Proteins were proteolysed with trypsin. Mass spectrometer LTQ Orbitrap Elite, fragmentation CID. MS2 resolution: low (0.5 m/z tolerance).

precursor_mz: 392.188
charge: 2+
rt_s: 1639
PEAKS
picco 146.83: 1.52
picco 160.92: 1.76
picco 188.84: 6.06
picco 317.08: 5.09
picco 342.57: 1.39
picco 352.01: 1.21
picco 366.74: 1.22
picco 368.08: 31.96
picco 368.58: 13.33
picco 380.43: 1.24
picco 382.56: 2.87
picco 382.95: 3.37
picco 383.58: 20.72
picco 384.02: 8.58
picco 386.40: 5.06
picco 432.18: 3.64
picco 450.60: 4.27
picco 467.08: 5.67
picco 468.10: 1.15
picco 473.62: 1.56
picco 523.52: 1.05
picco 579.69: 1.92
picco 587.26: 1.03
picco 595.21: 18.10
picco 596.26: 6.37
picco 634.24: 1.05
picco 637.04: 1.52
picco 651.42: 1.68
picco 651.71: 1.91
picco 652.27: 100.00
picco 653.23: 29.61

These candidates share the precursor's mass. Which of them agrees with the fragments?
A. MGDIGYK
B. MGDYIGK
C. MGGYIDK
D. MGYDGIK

The answer is MGYDGIK, option D. Matched ions (b and y): 6 for A, 7 for B, 5 for C and 9 for D.

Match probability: 99%
Fragment matches: b2+ = 188.84; y3+ = 317.08; precursor-H2O++ = 382.95; precursor-NH3++ = 384.02; y4+ = 432.18; b4+ = 467.08; b4+ isotope = 468.10; y5+ = 595.21; y5+ isotope = 596.26; y6+ = 652.27; y6+ isotope = 653.23